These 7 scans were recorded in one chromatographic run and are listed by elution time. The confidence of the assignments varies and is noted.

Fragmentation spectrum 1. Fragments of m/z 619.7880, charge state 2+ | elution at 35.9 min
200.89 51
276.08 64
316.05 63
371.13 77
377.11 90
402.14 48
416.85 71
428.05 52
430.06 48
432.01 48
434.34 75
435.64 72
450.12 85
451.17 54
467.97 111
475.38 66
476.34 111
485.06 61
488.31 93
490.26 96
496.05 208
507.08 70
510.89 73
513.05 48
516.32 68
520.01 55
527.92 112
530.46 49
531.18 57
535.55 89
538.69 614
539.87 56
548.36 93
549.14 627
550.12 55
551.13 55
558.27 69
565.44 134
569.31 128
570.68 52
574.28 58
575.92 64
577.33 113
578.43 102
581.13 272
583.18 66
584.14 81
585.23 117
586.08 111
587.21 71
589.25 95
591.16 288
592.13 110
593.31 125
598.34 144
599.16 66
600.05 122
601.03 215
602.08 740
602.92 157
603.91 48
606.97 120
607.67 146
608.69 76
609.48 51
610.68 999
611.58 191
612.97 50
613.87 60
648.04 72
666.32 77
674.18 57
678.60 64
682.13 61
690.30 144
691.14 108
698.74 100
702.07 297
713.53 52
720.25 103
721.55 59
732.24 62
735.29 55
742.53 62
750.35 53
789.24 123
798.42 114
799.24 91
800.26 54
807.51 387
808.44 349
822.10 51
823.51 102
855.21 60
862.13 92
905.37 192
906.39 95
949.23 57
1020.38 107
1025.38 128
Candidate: SSCTAVVDVSDR
Confidence: secure, 99%
Molecular formula: C48H83N15O21S | Calculated mass: 1237.5609 Da | Precursor mass error: +0.5 ppm
Matched peaks: prec-H2O^2 = 610.68, b6 = 549.14, y5 = 591.16, y6 = 690.30, y7 = 789.24, y4 = 476.34, y5 M+1 = 592.13, b9 = 862.13, y3 = 377.11, b5 = 450.12, b6-H2O = 531.18, b10 = 949.23, b6 M+1 = 550.12, b5-H2O = 432.01

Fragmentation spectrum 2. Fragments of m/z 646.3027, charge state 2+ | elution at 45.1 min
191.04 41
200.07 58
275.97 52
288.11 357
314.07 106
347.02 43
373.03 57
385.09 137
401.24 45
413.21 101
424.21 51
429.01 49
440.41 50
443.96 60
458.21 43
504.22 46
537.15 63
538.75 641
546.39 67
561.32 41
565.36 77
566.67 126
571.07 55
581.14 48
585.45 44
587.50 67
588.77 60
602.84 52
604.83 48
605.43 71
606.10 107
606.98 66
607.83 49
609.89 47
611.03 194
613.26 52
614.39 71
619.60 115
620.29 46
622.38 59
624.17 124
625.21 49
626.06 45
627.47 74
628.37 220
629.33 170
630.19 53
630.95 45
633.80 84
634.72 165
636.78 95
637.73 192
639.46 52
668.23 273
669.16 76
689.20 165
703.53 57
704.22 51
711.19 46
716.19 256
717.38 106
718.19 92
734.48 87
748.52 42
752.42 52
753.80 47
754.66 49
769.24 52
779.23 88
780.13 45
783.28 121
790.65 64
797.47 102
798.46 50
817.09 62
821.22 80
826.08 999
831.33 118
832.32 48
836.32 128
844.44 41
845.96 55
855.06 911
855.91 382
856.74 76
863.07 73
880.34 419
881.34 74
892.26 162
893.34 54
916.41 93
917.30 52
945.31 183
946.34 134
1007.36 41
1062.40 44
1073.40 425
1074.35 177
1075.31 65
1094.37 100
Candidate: SMGANYSSYLAK
Confidence: probable, 90%
Molecular formula: C56H86N14O19S | Calculated mass: 1290.5914 Da | Precursor mass error: -0.5 ppm
Matched peaks: y10 = 1073.40, y6 = 668.23, y8 = 945.31, y8 M+1 = 946.34, b6 = 624.17, y7 = 831.33, b6-H2O = 606.10, y3-NH3 = 314.07, y6 M+1 = 669.16, b5-NH3 = 443.96, y2-H2O = 200.07, b3 = 275.97, b6 M+1 = 625.21, y7 M+1 = 832.32, y5 = 581.14, b7 = 711.19, b4 = 347.02, a2 = 191.04

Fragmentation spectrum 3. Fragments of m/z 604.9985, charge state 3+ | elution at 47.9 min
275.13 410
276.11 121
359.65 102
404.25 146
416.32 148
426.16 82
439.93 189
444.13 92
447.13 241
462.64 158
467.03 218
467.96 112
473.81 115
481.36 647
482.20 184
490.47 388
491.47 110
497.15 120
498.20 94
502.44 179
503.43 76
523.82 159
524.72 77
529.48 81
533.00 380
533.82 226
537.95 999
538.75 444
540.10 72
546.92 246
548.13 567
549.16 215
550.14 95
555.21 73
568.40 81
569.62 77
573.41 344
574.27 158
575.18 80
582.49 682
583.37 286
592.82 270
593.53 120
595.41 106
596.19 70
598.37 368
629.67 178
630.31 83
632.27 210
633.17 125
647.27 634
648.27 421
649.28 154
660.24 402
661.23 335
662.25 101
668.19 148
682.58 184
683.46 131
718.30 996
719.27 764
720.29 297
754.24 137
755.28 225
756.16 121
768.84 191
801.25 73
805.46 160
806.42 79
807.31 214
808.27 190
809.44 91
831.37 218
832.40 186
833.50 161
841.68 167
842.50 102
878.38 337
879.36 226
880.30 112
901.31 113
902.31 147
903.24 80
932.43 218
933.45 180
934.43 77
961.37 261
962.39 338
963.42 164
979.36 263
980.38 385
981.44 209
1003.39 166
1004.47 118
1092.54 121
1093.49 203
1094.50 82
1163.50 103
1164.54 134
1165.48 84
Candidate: no peptide assigned

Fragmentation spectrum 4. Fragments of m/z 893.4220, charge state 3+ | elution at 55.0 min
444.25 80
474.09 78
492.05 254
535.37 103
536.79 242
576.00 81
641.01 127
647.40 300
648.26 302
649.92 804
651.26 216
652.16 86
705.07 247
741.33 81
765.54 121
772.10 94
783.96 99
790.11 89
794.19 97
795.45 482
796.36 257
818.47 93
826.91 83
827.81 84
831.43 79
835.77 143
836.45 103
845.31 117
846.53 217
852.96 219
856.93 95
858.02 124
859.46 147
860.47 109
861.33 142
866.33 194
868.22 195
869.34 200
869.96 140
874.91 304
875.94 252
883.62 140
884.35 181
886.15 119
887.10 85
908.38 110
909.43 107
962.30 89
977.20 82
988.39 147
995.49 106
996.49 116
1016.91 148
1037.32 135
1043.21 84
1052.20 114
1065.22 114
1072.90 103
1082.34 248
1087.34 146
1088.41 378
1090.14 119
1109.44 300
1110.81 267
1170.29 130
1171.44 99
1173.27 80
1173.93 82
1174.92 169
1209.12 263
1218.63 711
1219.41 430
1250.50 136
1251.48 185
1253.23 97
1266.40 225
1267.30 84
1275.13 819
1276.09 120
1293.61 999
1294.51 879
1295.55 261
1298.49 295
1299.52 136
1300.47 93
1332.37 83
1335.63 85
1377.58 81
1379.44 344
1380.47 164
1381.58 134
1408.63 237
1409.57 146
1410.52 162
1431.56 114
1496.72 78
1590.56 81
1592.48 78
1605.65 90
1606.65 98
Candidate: KLSEC[Carbamidomethyl]LQEVYEPEWPGRDEANK as its M+1 isotope
Confidence: probable, 90%
Molecular formula: C116H177N31O40S | Calculated mass: 2676.2490 Da
Matched peaks: y21^2 = 1275.13, y11^2 or y16^3 = 649.92, y20^2 = 1218.63, b11 = 1379.44, b18^2 = 1109.44, y11 = 1298.49, y18^2 = 1110.81, b20^2 = 1209.12, b11 M+1 = 1380.47, b7 = 859.46, b8 = 988.39, y11 M+1 = 1299.52, b10 = 1250.50, y14^2 = 845.31, b13 M+1 = 1606.65, b13 = 1605.65, b19^2 = 1173.27, a7 = 831.43

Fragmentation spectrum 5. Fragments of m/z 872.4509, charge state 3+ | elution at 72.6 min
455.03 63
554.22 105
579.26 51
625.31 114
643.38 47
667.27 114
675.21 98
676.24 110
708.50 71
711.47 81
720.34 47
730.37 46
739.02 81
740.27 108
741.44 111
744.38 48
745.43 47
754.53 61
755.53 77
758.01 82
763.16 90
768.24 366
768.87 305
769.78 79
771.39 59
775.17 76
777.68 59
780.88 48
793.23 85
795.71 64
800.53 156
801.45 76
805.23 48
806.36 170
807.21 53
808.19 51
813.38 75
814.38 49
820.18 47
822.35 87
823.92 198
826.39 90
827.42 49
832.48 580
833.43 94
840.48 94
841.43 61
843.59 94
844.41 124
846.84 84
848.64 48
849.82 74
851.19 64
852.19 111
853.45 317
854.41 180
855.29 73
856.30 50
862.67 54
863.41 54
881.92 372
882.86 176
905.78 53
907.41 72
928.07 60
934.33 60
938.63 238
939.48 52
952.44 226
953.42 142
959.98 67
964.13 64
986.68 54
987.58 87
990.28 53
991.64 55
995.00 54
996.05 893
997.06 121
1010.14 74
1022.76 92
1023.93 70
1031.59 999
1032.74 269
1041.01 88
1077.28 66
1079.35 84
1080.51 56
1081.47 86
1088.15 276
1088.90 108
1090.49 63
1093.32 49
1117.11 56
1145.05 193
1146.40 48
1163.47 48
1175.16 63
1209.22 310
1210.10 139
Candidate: VVELLADIVQN[Deamidated]SSLEDSQIEKER
Confidence: uncertain, 50%
Runners-up: VVELLADIVQNSSLEDSQ[Deamidated]IEKER (outside chance, 20%); VVELLADIVQ[Deamidated]NSSLEDSQIEKER (outside chance, 20%)
Positional isomers that this scan does not fully resolve.
Matched peaks, taking the likeliest candidate: y18^2 = 1031.59, y17^2 = 996.05, y14^2 = 832.48, y15^2 = 881.92, y13^2 = 768.24, b8 = 853.45, y21^2 = 1209.22, y19^2 = 1088.15, y16^2 = 938.63, b9 = 952.44, y20^2 = 1145.05, b8 M+1 = 854.41, b15^2 or y21^3 = 806.36, b9 M+1 = 953.42, y11^2 = 667.27, b6 = 625.31, b7 = 740.27, b5 = 554.22

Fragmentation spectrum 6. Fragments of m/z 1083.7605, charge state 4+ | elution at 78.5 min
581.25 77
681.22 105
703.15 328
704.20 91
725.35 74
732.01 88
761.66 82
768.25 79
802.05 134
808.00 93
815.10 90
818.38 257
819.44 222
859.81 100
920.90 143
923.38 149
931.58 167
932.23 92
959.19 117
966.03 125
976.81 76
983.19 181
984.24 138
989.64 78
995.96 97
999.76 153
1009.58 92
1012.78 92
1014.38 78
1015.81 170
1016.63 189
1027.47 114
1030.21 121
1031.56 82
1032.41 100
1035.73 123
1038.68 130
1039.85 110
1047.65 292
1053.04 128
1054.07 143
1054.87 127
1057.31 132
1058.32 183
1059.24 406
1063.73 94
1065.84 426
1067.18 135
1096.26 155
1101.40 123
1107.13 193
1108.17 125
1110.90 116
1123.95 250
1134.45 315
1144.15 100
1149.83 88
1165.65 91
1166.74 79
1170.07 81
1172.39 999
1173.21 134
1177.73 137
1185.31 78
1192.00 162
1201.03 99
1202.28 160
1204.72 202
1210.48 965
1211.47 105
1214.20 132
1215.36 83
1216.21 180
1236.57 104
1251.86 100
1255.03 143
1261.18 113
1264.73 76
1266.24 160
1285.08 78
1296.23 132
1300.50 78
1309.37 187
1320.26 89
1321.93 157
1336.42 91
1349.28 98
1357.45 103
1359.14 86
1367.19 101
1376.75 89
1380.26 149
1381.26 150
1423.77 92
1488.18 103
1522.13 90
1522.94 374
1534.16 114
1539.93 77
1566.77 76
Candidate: MDDKNVVPIC[Carbamidomethyl]QPSAGVHIVMPGYYSPENMGLLDPATSDGR as its M+1 isotope
Confidence: favoured, 70%
Runners-up: MDDKNVVPIC[Carbamidomethyl]QPSAGVHIVMPGYYSPEN[Deamidated]MGLLDPATSDGR (outside chance, 5%)
Deamidation and a 13C precursor both add about 1 Da.
Matched peaks, taking the likeliest candidate: b10 = 1172.39, y34^3 or b33^3 = 1210.48, y7 or b6 = 703.15, b31^3 = 1134.45, y8 = 818.38, b23^2 = 1255.03, b10 M+1 = 1173.21, y11 = 1101.40, b24^2 = 1336.42, y22^2 = 1185.31, b11 = 1300.50

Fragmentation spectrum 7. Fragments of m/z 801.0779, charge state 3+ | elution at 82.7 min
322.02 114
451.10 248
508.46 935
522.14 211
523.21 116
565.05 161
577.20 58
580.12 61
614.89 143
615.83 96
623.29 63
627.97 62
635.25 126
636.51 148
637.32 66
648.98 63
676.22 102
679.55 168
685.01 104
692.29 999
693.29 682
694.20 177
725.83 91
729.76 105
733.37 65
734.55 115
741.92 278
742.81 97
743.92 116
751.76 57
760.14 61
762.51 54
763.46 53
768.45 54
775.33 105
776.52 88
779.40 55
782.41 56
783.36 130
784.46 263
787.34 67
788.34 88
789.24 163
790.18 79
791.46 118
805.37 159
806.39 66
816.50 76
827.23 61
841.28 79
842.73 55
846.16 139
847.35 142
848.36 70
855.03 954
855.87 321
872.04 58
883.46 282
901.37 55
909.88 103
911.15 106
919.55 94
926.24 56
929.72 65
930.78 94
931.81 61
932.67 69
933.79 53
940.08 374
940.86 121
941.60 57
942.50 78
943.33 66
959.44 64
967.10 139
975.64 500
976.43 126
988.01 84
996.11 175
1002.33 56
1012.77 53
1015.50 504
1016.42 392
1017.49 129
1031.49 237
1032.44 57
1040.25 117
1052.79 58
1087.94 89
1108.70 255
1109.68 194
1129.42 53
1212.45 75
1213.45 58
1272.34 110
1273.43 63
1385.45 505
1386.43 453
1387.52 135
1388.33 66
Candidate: IANDNSLN[Deamidated]HEYLPILGLAEFR as its M+1 isotope
Confidence: uncertain, 45%
Runners-up: IAN[Deamidated]DNSLNHEYLPILGLAEFR as its M+1 isotope (uncertain, 40%)
Matched peaks, taking the likeliest candidate: y6 = 692.29, b15^2 = 855.03, y9^2 = 508.46, b12 = 1385.45, y9 = 1015.50, b18^2 = 975.64, b12 M+1 = 1386.43, y9 M+1 = 1016.42, b17^2 = 940.08, b16^2 = 883.46, b13^2 = 741.92, y19^2 = 1108.70, y3 = 451.10, y4 = 522.14, y10^2 = 565.05, y7 = 805.37, y5 = 635.25, b19^2 = 1040.25, y2 = 322.02, b11 = 1272.34, y7-NH3 = 788.34, y7-H2O = 787.34, y7 M+1 = 806.39, b11 M+1 = 1273.43, y13^2 = 779.40

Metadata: The enzyme used for digestion was trypsin. For these spectra the fragmentation method was CID. Fragment m/z values are accurate only to about 0.5.